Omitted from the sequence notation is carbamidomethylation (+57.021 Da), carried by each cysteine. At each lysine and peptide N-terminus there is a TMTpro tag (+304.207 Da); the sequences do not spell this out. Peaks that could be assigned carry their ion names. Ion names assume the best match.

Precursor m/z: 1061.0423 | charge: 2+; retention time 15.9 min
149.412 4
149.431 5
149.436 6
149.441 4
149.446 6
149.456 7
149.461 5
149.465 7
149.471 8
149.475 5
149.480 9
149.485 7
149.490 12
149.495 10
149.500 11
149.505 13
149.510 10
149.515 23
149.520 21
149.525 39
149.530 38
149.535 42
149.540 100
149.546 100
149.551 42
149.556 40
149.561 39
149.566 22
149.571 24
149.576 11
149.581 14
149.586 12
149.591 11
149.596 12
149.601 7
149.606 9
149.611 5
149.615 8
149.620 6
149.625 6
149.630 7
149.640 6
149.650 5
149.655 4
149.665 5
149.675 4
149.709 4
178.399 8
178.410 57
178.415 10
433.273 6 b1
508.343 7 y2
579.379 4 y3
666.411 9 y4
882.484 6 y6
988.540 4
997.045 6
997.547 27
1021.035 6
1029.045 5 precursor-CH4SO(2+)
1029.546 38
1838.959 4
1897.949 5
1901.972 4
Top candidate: QM[Oxidation]ENGM[Oxidation]LVTDSAGK [very likely]
Modified residues: oxidation on M2 and oxidation on M6
Calculated monoisotopic mass: 2120.0739 Da
Precursor mass error: -1.8 ppm
Explained intensity: 4%
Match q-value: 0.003
Taxon: Homo sapiens

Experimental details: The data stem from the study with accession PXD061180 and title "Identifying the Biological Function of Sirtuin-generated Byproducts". Biological source: Homo sapiens. Recorded for this sample: strain: HCT116; material: cell lysate; extract: soluble fraction after 48-58 °C heat gradient; multiplexed treatments: water control, O-acetyl-ADP-ribose, ADP-ribose, nicotinamide, NAD, AMP (1 mM each). The peptides result from digestion with trypsin. MS/MS on Orbitrap Fusion Lumos, fragmentation by HCD.